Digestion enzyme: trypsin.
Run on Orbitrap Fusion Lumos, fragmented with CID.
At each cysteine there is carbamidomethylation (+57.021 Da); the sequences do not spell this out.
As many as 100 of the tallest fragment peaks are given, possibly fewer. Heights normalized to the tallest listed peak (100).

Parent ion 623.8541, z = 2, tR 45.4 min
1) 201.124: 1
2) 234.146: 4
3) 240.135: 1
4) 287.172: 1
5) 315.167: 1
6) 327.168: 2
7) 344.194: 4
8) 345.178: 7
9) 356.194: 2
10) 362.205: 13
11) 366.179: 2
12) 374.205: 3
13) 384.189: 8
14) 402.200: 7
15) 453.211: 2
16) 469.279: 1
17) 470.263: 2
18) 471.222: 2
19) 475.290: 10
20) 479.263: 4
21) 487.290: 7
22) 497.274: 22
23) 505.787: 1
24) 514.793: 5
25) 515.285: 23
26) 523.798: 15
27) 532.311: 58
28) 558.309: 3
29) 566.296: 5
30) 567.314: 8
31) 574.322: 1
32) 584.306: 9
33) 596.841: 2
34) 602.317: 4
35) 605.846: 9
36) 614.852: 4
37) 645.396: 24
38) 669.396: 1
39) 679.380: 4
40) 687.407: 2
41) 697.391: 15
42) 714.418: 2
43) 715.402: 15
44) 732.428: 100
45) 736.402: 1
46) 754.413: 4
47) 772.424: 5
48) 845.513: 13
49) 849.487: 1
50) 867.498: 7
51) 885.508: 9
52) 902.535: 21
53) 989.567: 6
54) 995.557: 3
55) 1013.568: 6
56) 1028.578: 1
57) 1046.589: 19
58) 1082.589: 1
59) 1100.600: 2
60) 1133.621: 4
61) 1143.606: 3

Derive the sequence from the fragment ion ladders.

Charge 2+ and m/z 623.8541 put the neutral mass of the precursor at 1245.694 Da.

For the y series, read from the C-terminus and start from water plus a proton (19.018):
y2 234.146: +215.128 = possibly K + S
y3 362.205: +128.059 = Q
y4 475.290: +113.085 = L/I
y5 532.311: +57.021 = G
y6 645.396: +113.085 = L/I
y7 732.428: +87.032 = S
y8 845.513: +113.085 = L/I
y9 902.535: +57.022 = G
y10 989.567: +87.032 = S
y11 1046.589: +57.022 = G
y12 1133.621: +87.032 = S
From the end of the y ladder to the whole peptide (MH+): 113.08 = L/I

Reading the b ions from the N-terminus, with a proton (1.007) as the start:
b2 201.124: +200.117 = possibly L/I + S, or T + V
b4 345.178: +144.054 = possibly G + S
b5 402.200: +57.022 = G
b6 515.285: +113.085 = L/I
b7 602.317: +87.032 = S
b8 715.402: +113.085 = L/I
b9 772.424: +57.022 = G
b10 885.508: +113.084 = L/I
b11 1013.568: +128.060 = Q
b12 1100.600: +87.032 = S
From: last b ion; to: whole peptide (MH+ - H2O); difference: 128.09 = K

The peptide assignment is LSGSGISIGIQSK, for which the calculated mass is 1245.693 Da. The mass differences alone cannot distinguish L from I.

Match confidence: 99%
Fragment annotation:
201.124 → b2
234.146 → y2
240.135 → b3-H2O
315.167 → internal GSGI
327.168 → b4-H2O
344.194 → y3-H2O
345.178 → b4
362.205 → y3
374.205 → a5
384.189 → b5-H2O
402.200 → b5
475.290 → y4
487.290 → a6
497.274 → b6-H2O
514.793 → y11-H2O^2
515.285 → b6
523.798 → y11^2
532.311 → y5
558.309 → y12-H2O^2
567.314 → y12^2
574.322 → a7
584.306 → b7-H2O
602.317 → b7
614.852 → precursor-H2O^2
645.396 → y6
687.407 → a8
697.391 → b8-H2O
714.418 → y7-H2O
715.402 → b8
732.428 → y7
754.413 → b9-H2O
772.424 → b9
845.513 → y8
867.498 → b10-H2O
885.508 → b10
902.535 → y9
989.567 → y10
995.557 → b11-H2O
1013.568 → b11
1028.578 → y11-H2O
1046.589 → y11
1082.589 → b12-H2O
1100.600 → b12
1133.621 → y12